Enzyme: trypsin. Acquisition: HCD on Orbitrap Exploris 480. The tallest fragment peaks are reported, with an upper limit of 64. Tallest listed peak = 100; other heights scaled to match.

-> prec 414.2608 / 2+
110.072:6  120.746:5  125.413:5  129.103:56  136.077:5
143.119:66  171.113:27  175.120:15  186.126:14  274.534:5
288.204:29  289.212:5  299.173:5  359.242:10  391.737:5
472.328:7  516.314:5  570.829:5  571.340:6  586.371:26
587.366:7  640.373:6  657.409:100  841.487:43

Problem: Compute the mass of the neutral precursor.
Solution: (m/z − 1.00728) × 2 = 826.507 Da.

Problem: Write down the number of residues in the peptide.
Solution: The peptide has 8 residues.

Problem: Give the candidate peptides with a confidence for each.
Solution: AVANLLAR
Chance of being right: 99%
Close rivals: none

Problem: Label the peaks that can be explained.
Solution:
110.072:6[unassigned]  120.746:5[unassigned]  125.413:5[unassigned]  129.103:56[unassigned]  136.077:5[unassigned]
143.119:66[a2]  171.113:27[b2]  175.120:15[y1]  186.126:14[unassigned]  274.534:5[unassigned]
288.204:29[unassigned]  289.212:5[unassigned]  299.173:5[int. ANL]  359.242:10[y3]  391.737:5[unassigned]
472.328:7[y4]  516.314:5[unassigned]  570.829:5[unassigned]  571.340:6[unassigned]  586.371:26[y5]
587.366:7[unassigned]  640.373:6[unassigned]  657.409:100[y6]  841.487:43[unassigned]

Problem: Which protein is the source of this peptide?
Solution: Sulfurtransferase (C3Y92_12190, A0A4P6HRK8, Solidesulfovibrio carbinolicus), residues 266 to 273.